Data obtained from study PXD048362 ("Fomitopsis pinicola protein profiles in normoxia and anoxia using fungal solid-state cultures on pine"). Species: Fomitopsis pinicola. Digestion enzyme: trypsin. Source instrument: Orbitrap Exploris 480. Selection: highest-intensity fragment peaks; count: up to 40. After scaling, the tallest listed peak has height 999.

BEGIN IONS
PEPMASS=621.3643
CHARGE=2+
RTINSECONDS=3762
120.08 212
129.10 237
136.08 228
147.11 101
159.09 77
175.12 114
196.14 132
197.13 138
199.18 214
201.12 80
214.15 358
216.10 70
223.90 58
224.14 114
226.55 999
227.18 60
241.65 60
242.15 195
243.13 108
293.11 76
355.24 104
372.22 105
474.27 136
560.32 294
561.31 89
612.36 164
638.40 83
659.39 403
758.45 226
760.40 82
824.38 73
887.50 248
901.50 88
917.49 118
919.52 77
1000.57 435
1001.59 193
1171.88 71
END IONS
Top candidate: QILEVVGTGLGR
Probability correct: 99%
Calculated mass: 1240.7139 Da | Error: +0.1 ppm | Intensity explained: 47% | Order taken from the database: Q1-I2, G7-G11
Annotated peaks:
- y1, 175.12
- y6, 560.32
- y7, 659.39
- y8, 758.45
- y9, 887.50
- y10, 1000.57
- b2, 242.15
- b3, 355.24
- b2-H2O, 224.14
- a2, 214.15
- p-H2O++, 612.36
- internal IL-CO, 199.18
- internal GTG, 216.10
- internal IL, 227.18
- internal LE, 243.13